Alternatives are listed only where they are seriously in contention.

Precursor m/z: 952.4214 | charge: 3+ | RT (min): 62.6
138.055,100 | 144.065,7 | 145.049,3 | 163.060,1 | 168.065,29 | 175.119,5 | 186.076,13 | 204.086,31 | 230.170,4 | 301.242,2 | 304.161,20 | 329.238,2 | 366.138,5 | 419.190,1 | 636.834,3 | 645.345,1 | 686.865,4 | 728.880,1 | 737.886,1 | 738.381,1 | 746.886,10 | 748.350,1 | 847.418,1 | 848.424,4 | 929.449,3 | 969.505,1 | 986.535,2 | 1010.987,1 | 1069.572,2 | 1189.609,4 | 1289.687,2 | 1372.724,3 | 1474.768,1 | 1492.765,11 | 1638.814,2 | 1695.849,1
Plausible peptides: {"[+229.1629]-VN[+1565.5601]VTVEDER": "good, 90%"}
Mods: a TMT 6/10/11-plex tag on the N-terminus and an N-glycan of composition HexNAc3Hex5Fuc1 on N2 | Calculated monoisotopic mass: 2854.2427 Da | Intensity explained: 91% | Source protein: Tissue factor (F3, P13726) | Residues: 155-163 | Measured neutral mass: 2854.242 Da | Stretches of unproven order: T4-E6
Interpreted peaks:
175.119  y1
304.161  y2
419.190  y3
748.350  y6
847.418  y7
329.238  b1
986.535  b7
969.505  b7-NH3
301.242  a1
138.055  oxonium HexNAc fragment
144.065  oxonium HexNAc fragment
168.065  oxonium HexNAc-2H2O
186.076  oxonium HexNAc-H2O
204.086  oxonium HexNAc
366.138  oxonium HexHexNAc
645.345  Y0^2
746.886  Y1^2
848.424  Y2^2
929.449  Y3^2
1289.687  Y0
1492.765  Y1
1638.814  Y1+Fuc
1695.849  Y2
230.170  whole tag

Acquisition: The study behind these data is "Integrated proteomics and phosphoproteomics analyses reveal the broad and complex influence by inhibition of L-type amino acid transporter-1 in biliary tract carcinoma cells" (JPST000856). Sample organism: Homo sapiens. Protease: trypsin. Spectrometer: Q Exactive.